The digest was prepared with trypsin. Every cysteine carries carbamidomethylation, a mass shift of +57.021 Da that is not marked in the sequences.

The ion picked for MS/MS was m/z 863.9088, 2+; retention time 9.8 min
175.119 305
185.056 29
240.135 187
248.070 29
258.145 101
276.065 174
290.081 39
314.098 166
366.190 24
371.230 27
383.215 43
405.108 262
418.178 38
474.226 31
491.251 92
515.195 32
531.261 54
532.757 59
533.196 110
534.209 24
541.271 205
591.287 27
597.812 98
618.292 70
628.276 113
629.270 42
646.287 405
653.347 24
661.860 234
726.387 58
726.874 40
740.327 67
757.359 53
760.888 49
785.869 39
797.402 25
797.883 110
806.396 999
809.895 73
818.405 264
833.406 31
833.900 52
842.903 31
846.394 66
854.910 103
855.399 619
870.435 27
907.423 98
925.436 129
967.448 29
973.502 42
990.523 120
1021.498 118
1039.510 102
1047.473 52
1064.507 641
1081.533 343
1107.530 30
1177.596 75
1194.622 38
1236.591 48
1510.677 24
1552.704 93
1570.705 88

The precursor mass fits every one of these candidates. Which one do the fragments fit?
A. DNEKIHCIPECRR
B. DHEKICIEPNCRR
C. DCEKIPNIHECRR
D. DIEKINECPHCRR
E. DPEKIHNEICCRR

DCEKIPNIHECRR, option C.

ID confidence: 99%
Marked peaks: 806.396 -> y12++ | 1064.507 -> y8-NH3 | 855.399 -> p-NH3++ | 646.287 -> b5 | 1081.533 -> y8 | 175.119 -> y1 | 405.108 -> b3 | 661.860 -> y10++ | 541.271 -> y8++ | 240.135 -> int(EK-H2O) | 276.065 -> b2 | 628.276 -> b5-H2O | 797.883 -> y12-NH3++ | 854.910 -> p-H2O++ | 258.145 -> int(EK) | 597.812 -> y9++ | 1552.704 -> b12 | 491.251 -> y3 | 1177.596 -> y9-NH3 | 618.292 -> a5 | 740.327 -> y5-NH3 | 532.757 -> y8-NH3++ | 726.387 -> y11++ | 531.261 -> int(CEKI) | 757.359 -> y5 | 290.081 -> int(CE) | 418.178 -> int(CEK) | 1194.622 -> y9 | 515.195 -> b4-H2O | 474.226 -> y3-NH3 | 1107.530 -> b9 | 248.070 -> a2 | 967.448 -> y7-NH3 | 870.435 -> y6 | 371.230 -> int(EKI) | 591.287 -> int(PNIHE) | 653.347 -> y10-NH3++